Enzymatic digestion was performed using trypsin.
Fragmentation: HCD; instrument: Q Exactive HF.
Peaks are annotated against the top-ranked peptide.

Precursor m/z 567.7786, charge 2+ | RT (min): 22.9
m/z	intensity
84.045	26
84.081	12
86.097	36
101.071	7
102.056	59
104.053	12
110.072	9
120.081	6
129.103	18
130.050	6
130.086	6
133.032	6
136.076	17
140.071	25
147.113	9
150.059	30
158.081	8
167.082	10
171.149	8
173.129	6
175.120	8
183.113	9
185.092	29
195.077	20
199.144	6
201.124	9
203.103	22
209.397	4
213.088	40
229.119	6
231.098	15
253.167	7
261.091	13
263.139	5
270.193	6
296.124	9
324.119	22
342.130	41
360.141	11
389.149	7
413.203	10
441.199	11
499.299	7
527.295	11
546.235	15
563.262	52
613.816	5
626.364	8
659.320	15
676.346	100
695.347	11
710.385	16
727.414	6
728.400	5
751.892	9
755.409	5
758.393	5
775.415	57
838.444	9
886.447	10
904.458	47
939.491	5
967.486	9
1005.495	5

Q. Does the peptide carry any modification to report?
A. None to report.

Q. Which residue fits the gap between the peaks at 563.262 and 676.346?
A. Subtraction gives 113.084, which matches the residue mass of leucine or isoleucine (L/I) (113.084).

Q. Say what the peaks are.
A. 150.059 y1+ | 563.262 y4+ | 676.346 y5+ | 775.415 y6+ | 904.458 y7+ | 231.098 b2+ | 360.141 b3+ | 728.400 b6+ | 261.091 y2-H2O+ | 389.149 y3-H2O+ | 546.235 y4-NH3+ | 659.320 y5-NH3+ | 758.393 y6-NH3+ | 886.447 y7-H2O+ | 213.088 b2-H2O+ | 342.130 b3-H2O+ | 441.199 b4-H2O+ | 710.385 b6-H2O+ | 838.444 b7-H2O+ | 967.486 b8-H2O+ | 102.056 a1+ | 203.103 a2+ | 201.124 internal EV-CO | 229.119 internal EV | 270.193 internal LR | 527.295 internal LRQE | 84.045 imm(E-H2O) | 86.097 imm(L/I) | 101.071 imm(Q) | 104.053 imm(M)

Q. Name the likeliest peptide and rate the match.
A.
* ETEVLRQEM | near certain, 99%

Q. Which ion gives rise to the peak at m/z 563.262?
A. The ion at m/z 563.262 is y4+, corresponding to the last 4 residues (RQEM), charge 1+.